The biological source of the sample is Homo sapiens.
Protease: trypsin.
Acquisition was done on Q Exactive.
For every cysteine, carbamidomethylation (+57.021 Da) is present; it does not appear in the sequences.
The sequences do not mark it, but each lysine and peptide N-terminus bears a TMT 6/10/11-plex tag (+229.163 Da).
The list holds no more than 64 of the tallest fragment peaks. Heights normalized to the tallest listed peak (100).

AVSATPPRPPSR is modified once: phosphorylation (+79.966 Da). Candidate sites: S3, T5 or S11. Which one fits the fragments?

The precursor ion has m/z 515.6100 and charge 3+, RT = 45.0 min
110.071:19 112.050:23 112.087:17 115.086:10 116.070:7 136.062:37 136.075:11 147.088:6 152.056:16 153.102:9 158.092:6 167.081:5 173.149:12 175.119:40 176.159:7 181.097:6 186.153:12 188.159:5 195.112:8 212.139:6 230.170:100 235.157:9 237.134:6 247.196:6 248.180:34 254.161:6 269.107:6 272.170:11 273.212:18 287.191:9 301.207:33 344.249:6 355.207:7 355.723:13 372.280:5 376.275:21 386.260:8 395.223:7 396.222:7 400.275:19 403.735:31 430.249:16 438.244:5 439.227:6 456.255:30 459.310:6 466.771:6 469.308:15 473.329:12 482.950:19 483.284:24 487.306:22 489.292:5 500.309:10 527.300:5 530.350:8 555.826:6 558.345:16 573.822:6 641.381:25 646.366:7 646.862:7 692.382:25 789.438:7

Site assignment: T5 (AVSAT[+79.9663]PPRPPSR). Placement on T5 fits b3 at 487.306 and b4 at 558.345; placement on S3 does not. Looking at y6^2+ at 355.207, y7^2+ at 403.735 and y4 at 456.255, the match is with T5, not with S11.

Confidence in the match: 0.99
Ions assigned: 112.087 imm R-NH3, 158.092 y1-NH3, 175.119 y1, 230.170 whole tag, 273.212 a1, 301.207 b1, 355.207 y6^2+, 372.280 a2, 395.223 y7-NH3^2+, 400.275 b2, 403.735 y7^2+, 438.244 y4-H2O, 439.227 y4-NH3, 456.255 y4, 459.310 a3, 482.950 precursor-H3PO4^3+, 483.284 precursor-H3PO4^3+ iso1, 487.306 b3, 530.350 a4, 558.345 b4, 573.822 y11-H3PO4^2+, 641.381 b5-H3PO4, 692.382 y6-NH3, 789.438 y7-NH3